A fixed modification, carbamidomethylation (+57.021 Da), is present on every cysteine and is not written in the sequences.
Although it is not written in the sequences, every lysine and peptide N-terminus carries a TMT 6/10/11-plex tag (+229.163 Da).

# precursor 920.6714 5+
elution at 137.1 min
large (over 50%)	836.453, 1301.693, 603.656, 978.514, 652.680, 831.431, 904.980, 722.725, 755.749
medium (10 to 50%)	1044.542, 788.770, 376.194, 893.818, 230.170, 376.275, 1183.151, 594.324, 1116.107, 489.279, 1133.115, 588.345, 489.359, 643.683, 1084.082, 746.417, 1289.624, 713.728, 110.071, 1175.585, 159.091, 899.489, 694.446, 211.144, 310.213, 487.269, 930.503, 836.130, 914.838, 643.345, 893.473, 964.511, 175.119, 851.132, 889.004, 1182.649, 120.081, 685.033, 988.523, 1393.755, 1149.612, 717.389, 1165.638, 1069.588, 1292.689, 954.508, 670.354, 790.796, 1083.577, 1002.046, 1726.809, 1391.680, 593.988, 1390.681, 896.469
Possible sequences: {"AADEVAEGKLNDHFPLVVWQTGSGTQTNMNVNEVISNR": "confident"}
PTMs: only the fixed ones; Bond coverage: 19 of 37; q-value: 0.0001; Source protein: Fumarate hydratase, mitochondrial (FH, A0ABI7WHS5); Location: 145-182; Protein's organism: Felis catus; Measured neutral mass: 4598.321 Da
Assigned peaks: H immonium 110.071; F immonium 120.081; W immonium 159.091; y1 175.119; internal PL 211.144; tag ion 230.170; internal PLV 310.213; y3 376.194; b3 487.269; y4 489.279; y5 588.345; b13 3+ 603.656; b14 3+ 652.680; b15 3+ 685.033; y6 717.389; b16 3+ 722.725; b17 3+ 755.749; b18 3+ 788.770; y7 831.431; b12 2+ 836.453; b13-NH3 2+ 896.469; b13 2+ 904.980; y8 930.503; b14 2+ 978.514; y9 1044.542; b16 2+ 1083.577; b16 2+ 13C 1084.082; b17 2+ 1133.115; y10 1175.585; b18 2+ 1182.649; b18 2+ 13C 1183.151; y11 1289.624; y12 1390.681; y12 13C 1391.680

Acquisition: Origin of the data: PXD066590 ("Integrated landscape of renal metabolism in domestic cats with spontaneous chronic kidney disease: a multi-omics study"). The sample derives from Felis catus. Sample conditions: material: kidney medulla. The digestion used trypsin. Spectra from Orbitrap Fusion Lumos.